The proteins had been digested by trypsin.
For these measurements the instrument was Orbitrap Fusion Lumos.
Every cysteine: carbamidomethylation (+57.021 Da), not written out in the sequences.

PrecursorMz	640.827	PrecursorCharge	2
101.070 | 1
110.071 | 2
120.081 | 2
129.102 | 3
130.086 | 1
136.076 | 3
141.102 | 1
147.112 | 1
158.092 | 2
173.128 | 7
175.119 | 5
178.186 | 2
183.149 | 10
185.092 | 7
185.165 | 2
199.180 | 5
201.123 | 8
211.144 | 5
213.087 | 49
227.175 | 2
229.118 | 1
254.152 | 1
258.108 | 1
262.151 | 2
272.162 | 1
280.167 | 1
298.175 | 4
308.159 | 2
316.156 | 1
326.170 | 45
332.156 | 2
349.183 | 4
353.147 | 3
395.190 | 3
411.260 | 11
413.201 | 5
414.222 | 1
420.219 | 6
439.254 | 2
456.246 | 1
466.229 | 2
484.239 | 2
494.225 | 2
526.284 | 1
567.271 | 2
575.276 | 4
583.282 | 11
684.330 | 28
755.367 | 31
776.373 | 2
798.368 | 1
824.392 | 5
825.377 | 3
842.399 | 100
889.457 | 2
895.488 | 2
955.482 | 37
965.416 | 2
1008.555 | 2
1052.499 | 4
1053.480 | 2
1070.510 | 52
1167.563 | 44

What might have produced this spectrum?
LPDISATYASSR
P(correct): 0.99

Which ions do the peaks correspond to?
842.399: y8; 1070.510: y10; 213.087: int(PD); 326.170: b3; 1167.563: y11; 955.482: y9; 755.367: y7; 684.330: y6; 583.282: y5; 411.260: a4; 183.149: a2; 201.123: int(IS); 185.092: int(PD-CO); 173.128: int(IS-CO); 420.219: y4; 413.201: int(PDIS); 211.144: b2; 175.119: y1; 824.392: y8-H2O; 1052.499: y10-H2O; 575.276: y11-H2O(2+); 298.175: a3; 349.183: y3; 136.076: imm. Y; 825.377: y8-NH3; 484.239: int(PDISA); 262.151: y2; 308.159: b3-H2O; 332.156: y3-NH3; 1053.480: y10-NH3; 439.254: b4; 158.092: y1-NH3; 526.284: b5; 229.118: int(DI); 272.162: int(ISA)

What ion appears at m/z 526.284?
The signal at m/z 526.284 is annotated b5: the first 5 residues (LPDIS), charge 1+.

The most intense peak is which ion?
mz=842.399; ion=y8; description=the last 8 residues (SATYASSR), charge 1+